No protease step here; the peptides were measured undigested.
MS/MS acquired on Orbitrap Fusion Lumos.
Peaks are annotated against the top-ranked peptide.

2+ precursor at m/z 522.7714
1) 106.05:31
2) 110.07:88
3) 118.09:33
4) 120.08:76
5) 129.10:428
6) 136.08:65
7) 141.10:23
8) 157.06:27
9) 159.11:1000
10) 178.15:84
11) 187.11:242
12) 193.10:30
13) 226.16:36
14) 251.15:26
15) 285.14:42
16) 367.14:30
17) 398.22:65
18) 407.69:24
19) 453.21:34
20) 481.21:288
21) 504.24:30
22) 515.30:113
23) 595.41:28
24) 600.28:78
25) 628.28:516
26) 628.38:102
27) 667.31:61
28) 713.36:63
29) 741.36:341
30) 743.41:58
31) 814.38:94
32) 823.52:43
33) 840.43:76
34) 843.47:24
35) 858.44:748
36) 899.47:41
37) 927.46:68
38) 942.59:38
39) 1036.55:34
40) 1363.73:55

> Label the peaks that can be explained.
m/z 110.07: immonium H
m/z 118.09: y1
m/z 120.08: immonium F
m/z 159.11: a2
m/z 187.11: b2
m/z 251.15: int IH
m/z 285.14: int HF
m/z 398.22: int IHF
m/z 407.69: b7++
m/z 481.21: int DDIH
m/z 515.30: y4
m/z 628.38: y5
m/z 667.31: b6
m/z 743.41: y6
m/z 814.38: b7
m/z 840.43: y7-H2O
m/z 858.44: y7
m/z 899.47: a8
m/z 927.46: b8

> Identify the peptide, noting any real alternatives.
SVDDIHFLV
Reliability: confident

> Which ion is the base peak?
Ion a2 is the peak at m/z 159.11: the first 2 residues (SV), charge 1+, minus CO.

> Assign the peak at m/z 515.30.
The signal at m/z 515.30 is annotated y4: the last 4 residues (HFLV), charge 1+.

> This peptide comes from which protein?
General transcription factor 3C polypeptide 1 (GTF3C1, Q12789), residues 1420 to 1428.

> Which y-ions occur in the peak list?
y1, y4, y5, y6 and y7.